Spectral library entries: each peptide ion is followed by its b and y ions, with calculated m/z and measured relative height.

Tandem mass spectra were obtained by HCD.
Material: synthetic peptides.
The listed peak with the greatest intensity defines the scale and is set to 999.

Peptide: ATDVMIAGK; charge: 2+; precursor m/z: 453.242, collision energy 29
147.11 : 47 <y(1)>
173.09 : 358 <b(2)>
204.13 : 171 <y(2)>
260.15 : 4 <y(5) 2+>
275.17 : 401 <y(3)>
288.12 : 165 <b(3)>
309.69 : 5 <y(6) 2+>
387.19 : 42 <b(4)>
388.26 : 245 <y(4)>
417.72 : 38 <y(8) 2+>
518.23 : 19 <b(5)>
519.30 : 496 <y(5)>
618.36 : 376 <y(6)>
631.31 : 9 <b(6)>
702.35 : 4 <b(7)>
733.39 : 999 <y(7)>
834.44 : 140 <y(8)>

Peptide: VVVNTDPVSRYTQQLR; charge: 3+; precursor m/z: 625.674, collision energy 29
175.12 : 25 <y(1)>
199.14 : 366 <b(2)>
288.20 : 3 <y(2)>
298.21 : 30 <b(3)>
412.26 : 6 <b(4)>
416.26 : 4 <y(3)>
482.77 : 4 <y(7) 2+>
513.30 : 3 <b(5)>
526.29 : 10 <y(8) 2+>
544.32 : 5 <y(4)>
575.82 : 5 <y(9) 2+>
615.83 : 24 <b(11) 2+>
624.35 : 729 <y(10) 2+>
628.33 : 6 <b(6)>
645.37 : 8 <y(5)>
681.86 : 87 <y(11) 2+>
732.38 : 176 <y(12) 2+>
789.41 : 518 <y(13) 2+>
794.41 : 1 <b(14) 2+>
808.43 : 9 <y(6)>
824.45 : 1 <b(8)>
838.94 : 999 <y(14) 2+>
888.47 : 76 <y(15) 2+>
1051.56 : 1 <y(8)>
1230.65 : 6 <b(11)>

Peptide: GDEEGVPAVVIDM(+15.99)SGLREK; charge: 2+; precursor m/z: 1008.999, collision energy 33
147.11 : 10 <y(1)>
173.06 : 54 <b(2)>
276.16 : 10 <y(2)>
302.10 : 117 <b(3)>
431.14 : 90 <b(4)>
432.26 : 30 <y(3)>
488.16 : 216 <b(5)>
582.31 : 11 <y(10) 2+>
587.23 : 188 <b(6)>
602.36 : 30 <y(5)>
631.84 : 30 <y(11) 2+>
684.28 : 12 <b(7)>
689.39 : 65 <y(6)>
715.89 : 867 <y(13) 2+>
755.32 : 33 <b(8)>
765.42 : 27 <y(14) 2+>
793.93 : 47 <y(15) 2+>
836.43 : 205 <y(7)>
854.39 : 46 <b(9)>
922.97 : 16 <y(17) 2+>
951.46 : 171 <y(8)>
1064.54 : 191 <y(9)>
1163.61 : 241 <y(10)>
1262.68 : 91 <y(11)>
1333.71 : 50 <y(12)>
1430.77 : 999 <y(13)>
1586.86 : 27 <y(15)>

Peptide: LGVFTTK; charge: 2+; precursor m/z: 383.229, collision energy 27
147.11 : 54 <y(1)>
171.11 : 194 <b(2)>
248.16 : 95 <y(2)>
270.18 : 44 <b(3)>
298.18 : 49 <y(5) 2+>
349.21 : 132 <y(3)>
417.25 : 7 <b(4)>
496.28 : 342 <y(4)>
518.30 : 5 <b(5)>
595.34 : 304 <y(5)>
619.34 : 6 <b(6)>
652.37 : 999 <y(6)>

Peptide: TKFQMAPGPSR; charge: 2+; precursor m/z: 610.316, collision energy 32
175.12 : 48 <y(1)>
230.15 : 370 <b(2)>
257.14 : 9 <y(5) 2+>
359.20 : 116 <y(3)>
377.22 : 181 <b(3)>
416.23 : 45 <y(4)>
422.21 : 5 <y(8) 2+>
495.74 : 6 <y(9) 2+>
505.28 : 30 <b(4)>
513.28 : 661 <y(5)>
559.79 : 127 <y(10) 2+>
584.32 : 403 <y(6)>
636.32 : 23 <b(5)>
707.35 : 54 <b(6)>
715.36 : 470 <y(7)>
843.41 : 477 <y(8)>
861.43 : 6 <b(8)>
990.48 : 999 <y(9)>
1045.51 : 3 <b(10)>

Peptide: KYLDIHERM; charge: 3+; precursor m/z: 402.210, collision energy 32
150.06 : 21 <y(1)>
286.63 : 988 <y(4) 2+>
292.17 : 28 <b(2)>
306.16 : 177 <y(2)>
343.18 : 433 <y(5) 2+>
400.69 : 202 <y(6) 2+>
405.25 : 36 <b(3)>
435.20 : 779 <y(3)>
457.23 : 310 <y(7) 2+>
520.28 : 139 <b(4)>
538.76 : 210 <y(8) 2+>
572.26 : 999 <y(4)>
633.36 : 17 <b(5)>
685.35 : 400 <y(5)>
800.37 : 920 <y(6)>
913.46 : 204 <y(7)>

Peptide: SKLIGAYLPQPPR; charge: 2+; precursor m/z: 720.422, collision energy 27
175.12 : 39 <y(1)>
216.13 : 337 <b(2)>
272.17 : 9 <y(2)>
329.22 : 271 <b(3)>
369.22 : 153 <y(3)>
442.30 : 273 <b(4)>
499.32 : 60 <b(5)>
570.36 : 126 <b(6)>
594.34 : 504 <y(5)>
612.86 : 15 <y(11) 2+>
676.91 : 29 <y(12) 2+>
707.42 : 211 <y(6)>
733.42 : 111 <b(7)>
846.51 : 201 <b(8)>
870.48 : 332 <y(7)>
941.52 : 186 <y(8)>
998.54 : 999 <y(9)>
1071.62 : 62 <b(10)>
1111.63 : 504 <y(10)>
1224.71 : 275 <y(11)>

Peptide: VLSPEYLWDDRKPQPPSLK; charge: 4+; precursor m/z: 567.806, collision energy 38
147.11 : 233 <y(1)>
213.16 : 477 <b(2)>
260.20 : 87 <y(2)>
271.17 : 22 <y(5) 2+>
300.19 : 67 <b(3)>
347.23 : 44 <y(3)>
350.89 : 16 <y(9) 3+>
383.73 : 19 <y(7) 2+>
389.23 : 44 <y(10) 3+>
444.28 : 185 <y(4)>
489.60 : 17 <y(12) 3+>
525.82 : 167 <y(9) 2+>
527.29 : 17 <y(13) 3+>
541.33 : 999 <y(5)>
581.65 : 38 <y(14) 3+>
583.34 : 393 <y(10) 2+>
608.98 : 12 <b(15) 3+>
624.66 : 22 <y(15) 3+>
640.85 : 192 <y(11) 2+>
657.01 : 141 <y(16) 3+>
670.34 : 12 <b(17) 3+>
686.02 : 25 <y(17) 3+>
733.89 : 499 <y(12) 2+>
766.45 : 136 <y(7)>
790.43 : 388 <y(13) 2+>
871.96 : 433 <y(14) 2+>
894.54 : 40 <y(8)>
912.97 : 13 <b(15) 2+>
936.49 : 252 <y(15) 2+>
985.01 : 63 <y(16) 2+>
1028.53 : 16 <y(17) 2+>
1050.64 : 33 <y(9)>
1165.67 : 29 <y(10)>
1280.70 : 30 <y(11)>
1466.78 : 34 <y(12)>

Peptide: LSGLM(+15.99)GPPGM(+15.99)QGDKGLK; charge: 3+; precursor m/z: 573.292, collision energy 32
147.11 : 348 <y(1)>
201.12 : 321 <b(2)>
223.16 : 46 <y(4) 2+>
258.14 : 355 <b(3)>
260.20 : 84 <y(2)>
317.22 : 131 <y(3)>
371.23 : 97 <b(4)>
445.31 : 214 <y(4)>
446.73 : 43 <y(8) 2+>
523.77 : 150 <y(10) 2+>
572.29 : 800 <y(11) 2+>
600.81 : 999 <y(12) 2+>
617.36 : 133 <y(6)>
672.34 : 59 <b(7)>
674.32 : 836 <y(13) 2+>
730.87 : 168 <y(14) 2+>
759.38 : 371 <y(15) 2+>
786.38 : 59 <b(16) 2+>
802.89 : 467 <y(16) 2+>
949.48 : 69 <y(9)>
1046.53 : 277 <y(10)>
1143.58 : 68 <y(11)>
1200.60 : 55 <y(12)>

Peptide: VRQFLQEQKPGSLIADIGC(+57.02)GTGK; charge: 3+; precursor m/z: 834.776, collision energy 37
147.11 : 165 <y(1)>
204.13 : 309 <y(2)>
256.18 : 208 <b(2)>
305.18 : 202 <y(3)>
362.20 : 310 <y(4)>
384.24 : 167 <b(3)>
515.28 : 61 <b(8) 2+>
522.23 : 313 <y(5)>
531.30 : 299 <b(4)>
579.26 : 711 <y(6)>
627.85 : 163 <b(10) 2+>
644.39 : 626 <b(5)>
673.34 : 105 <y(14) 2+>
692.34 : 800 <y(7)>
737.39 : 66 <y(15) 2+>
772.45 : 843 <b(6)>
807.37 : 425 <y(8)>
812.96 : 74 <b(14) 2+>
878.40 : 778 <y(9)>
901.49 : 996 <b(7)>
905.99 : 274 <b(16) 2+>
991.49 : 468 <y(10)>
1029.55 : 914 <b(8)>
1104.57 : 93 <y(11)>
1157.64 : 999 <b(9)>
1191.60 : 140 <y(12)>
1248.63 : 171 <y(13)>
1345.68 : 616 <y(14)>

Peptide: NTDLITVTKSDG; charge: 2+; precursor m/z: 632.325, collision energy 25
191.07 : 49 <y(2)>
216.10 : 597 <b(2)>
278.10 : 47 <y(3)>
331.12 : 465 <b(3)>
354.18 : 5 <y(7) 2+>
406.19 : 183 <y(4)>
410.72 : 5 <y(8) 2+>
444.21 : 556 <b(4)>
507.24 : 382 <y(5)>
537.30 : 6 <b(10) 2+>
557.29 : 169 <b(5)>
575.30 : 5 <y(11) 2+>
594.81 : 21 <b(11) 2+>
606.31 : 234 <y(6)>
658.34 : 50 <b(6)>
707.36 : 999 <y(7)>
757.41 : 12 <b(7)>
820.44 : 484 <y(8)>
933.53 : 149 <y(9)>
1048.55 : 257 <y(10)>
1073.58 : 25 <b(10)>
1149.60 : 8 <y(11)>

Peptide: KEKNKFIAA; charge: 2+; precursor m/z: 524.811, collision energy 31
161.09 : 677 <y(2)>
258.14 : 123 <b(2)>
386.24 : 184 <b(3)>
388.23 : 519 <b(6) 2+>
444.77 : 947 <b(7) 2+>
480.29 : 999 <b(8) 2+>
500.28 : 226 <b(4)>
549.34 : 168 <y(5)>
628.38 : 465 <b(5)>
663.38 : 129 <y(6)>
775.45 : 486 <b(6)>
791.48 : 364 <y(7)>
888.53 : 415 <b(7)>
920.52 : 210 <y(8)>

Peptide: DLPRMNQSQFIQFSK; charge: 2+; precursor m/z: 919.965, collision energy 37
147.11 : 465 <y(1)>
229.12 : 213 <b(2)>
234.14 : 999 <y(2)>
381.21 : 840 <y(3)>
428.21 : 98 <b(7) 2+>
471.73 : 81 <b(8) 2+>
482.27 : 99 <b(4)>
509.27 : 393 <y(4)>
535.76 : 139 <b(9) 2+>
609.29 : 383 <b(10) 2+>
613.31 : 68 <b(5)>
622.36 : 176 <y(5)>
727.36 : 141 <b(6)>
769.42 : 90 <y(6)>
805.91 : 83 <y(13) 2+>
855.41 : 308 <b(7)>
862.45 : 182 <y(14) 2+>
942.45 : 265 <b(8)>
984.51 : 36 <y(8)>
1070.50 : 962 <b(9)>
1217.57 : 939 <b(10)>
1330.66 : 465 <b(11)>
1458.72 : 223 <b(12)>

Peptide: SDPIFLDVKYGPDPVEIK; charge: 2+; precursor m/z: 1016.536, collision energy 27
147.11 : 117 <y(1)>
260.20 : 103 <y(2)>
413.20 : 71 <b(4)>
560.27 : 73 <b(5)>
585.36 : 466 <y(5)>
810.44 : 127 <y(14) 2+>
854.46 : 143 <y(8)>
887.45 : 152 <b(8)>
915.51 : 999 <y(16) 2+>
1017.53 : 207 <y(9)>
1145.62 : 186 <y(10)>
1244.69 : 122 <y(11)>
1359.72 : 128 <y(12)>
1447.71 : 235 <b(13)>
1472.80 : 125 <y(13)>
1619.87 : 110 <y(14)>
1772.87 : 91 <b(16)>